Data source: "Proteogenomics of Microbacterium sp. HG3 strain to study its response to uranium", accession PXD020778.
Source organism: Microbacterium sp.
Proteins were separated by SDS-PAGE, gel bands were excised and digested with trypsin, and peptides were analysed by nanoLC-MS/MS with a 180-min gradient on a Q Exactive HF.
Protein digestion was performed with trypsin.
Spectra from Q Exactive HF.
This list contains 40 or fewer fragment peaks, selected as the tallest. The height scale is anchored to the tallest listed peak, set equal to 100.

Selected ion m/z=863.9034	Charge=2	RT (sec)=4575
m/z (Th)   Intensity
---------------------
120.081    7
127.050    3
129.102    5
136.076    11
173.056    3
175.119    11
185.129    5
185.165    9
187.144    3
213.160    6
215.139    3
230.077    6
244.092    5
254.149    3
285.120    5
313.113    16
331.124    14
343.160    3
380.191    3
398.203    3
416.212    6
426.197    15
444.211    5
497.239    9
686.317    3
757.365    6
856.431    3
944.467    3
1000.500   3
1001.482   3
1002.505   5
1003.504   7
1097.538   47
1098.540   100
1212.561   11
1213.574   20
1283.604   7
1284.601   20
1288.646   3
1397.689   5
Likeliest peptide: N[+0.9840]GGTLADPGSVAYNFSR
ID confidence: 0.98
Next best: nothing close
Chemical formula: C74H111N21O27 | Calculated mass: 1725.7958 Da | Mass error: -2.1 ppm | Intensity explained: 48% | Backbone bonds with an ion: 11 of 16 | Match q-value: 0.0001 | Observed mass: 1725.792 Da
Ions assigned:
120.081 F immonium
136.076 Y immonium
173.056 b2
175.119 y1
185.129 int. LA
187.144 int. TL-CO
215.139 int. TL
230.077 b3
313.113 b4-H2O
331.124 b4
416.212 a5
426.197 b5-H2O
444.211 b5
497.239 b6-H2O
686.317 y5
757.365 y6
856.431 y7
1000.500 y9
1097.538 y10
1212.561 y11
1283.604 y12